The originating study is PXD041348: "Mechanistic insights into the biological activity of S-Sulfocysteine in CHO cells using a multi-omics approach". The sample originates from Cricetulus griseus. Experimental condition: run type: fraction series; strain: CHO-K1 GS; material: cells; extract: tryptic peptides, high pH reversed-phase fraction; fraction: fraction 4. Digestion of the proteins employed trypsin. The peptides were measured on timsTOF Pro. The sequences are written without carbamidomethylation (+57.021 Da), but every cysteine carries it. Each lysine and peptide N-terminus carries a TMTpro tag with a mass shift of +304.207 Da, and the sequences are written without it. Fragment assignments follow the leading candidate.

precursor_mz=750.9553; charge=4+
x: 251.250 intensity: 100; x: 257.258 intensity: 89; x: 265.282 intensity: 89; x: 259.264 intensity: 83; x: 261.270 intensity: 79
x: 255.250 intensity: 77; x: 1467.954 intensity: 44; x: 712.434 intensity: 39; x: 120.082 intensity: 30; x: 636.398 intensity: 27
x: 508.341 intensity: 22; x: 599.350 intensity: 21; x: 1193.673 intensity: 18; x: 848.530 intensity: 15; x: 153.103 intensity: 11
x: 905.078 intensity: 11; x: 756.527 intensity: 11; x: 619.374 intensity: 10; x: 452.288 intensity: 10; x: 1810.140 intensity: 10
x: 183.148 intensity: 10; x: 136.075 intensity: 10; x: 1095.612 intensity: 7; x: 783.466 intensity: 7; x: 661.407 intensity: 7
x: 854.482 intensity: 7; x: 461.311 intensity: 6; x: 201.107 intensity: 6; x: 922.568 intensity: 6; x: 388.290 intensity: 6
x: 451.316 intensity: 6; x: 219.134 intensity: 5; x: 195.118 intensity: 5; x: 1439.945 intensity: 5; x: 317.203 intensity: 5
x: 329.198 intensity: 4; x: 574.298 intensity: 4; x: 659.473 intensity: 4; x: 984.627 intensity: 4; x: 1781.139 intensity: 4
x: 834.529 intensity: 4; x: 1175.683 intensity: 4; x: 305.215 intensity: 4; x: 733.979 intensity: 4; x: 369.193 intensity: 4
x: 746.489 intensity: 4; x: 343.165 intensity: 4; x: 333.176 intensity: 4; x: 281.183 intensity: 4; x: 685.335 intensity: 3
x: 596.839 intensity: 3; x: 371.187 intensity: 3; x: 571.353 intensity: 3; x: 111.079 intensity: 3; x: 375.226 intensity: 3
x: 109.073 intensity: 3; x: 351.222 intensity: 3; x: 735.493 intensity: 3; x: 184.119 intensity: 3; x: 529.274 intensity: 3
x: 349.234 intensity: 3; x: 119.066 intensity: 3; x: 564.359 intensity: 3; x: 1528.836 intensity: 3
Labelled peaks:
- 120.082: imm F
- 305.215: cleaved tag
- 451.316: y1+
- 452.288: b1+
- 508.341: y2+
- 571.353: a2+
- 596.839: y8++
- 599.350: b2+
- 619.374: y3-NH3+
- 636.398: y3+
- 659.473: internal LLK
- 712.434: b3+
- 756.527: internal PLLK
- 783.466: y4+
- 848.530: b9++
- 905.078: b10++
- 922.568: b5+
- 984.627: internal PLLKPM
- 1095.612: y7+
- 1467.954: b7+
Plausible peptides:
  FFLPLLKPMLPPNTFQGK - 99%
Chemical formula: C127[13C]21H233N25[15N]6O31S
Theoretical neutral mass: 2999.7856 Da
Error: +2.2 ppm
Matched intensity: 29%
Bonds covered: 12 of 17
Observed mass: 2999.792 Da
Order not shown by the fragments: P4-L5, L6-K7, P8-M9, P12-T14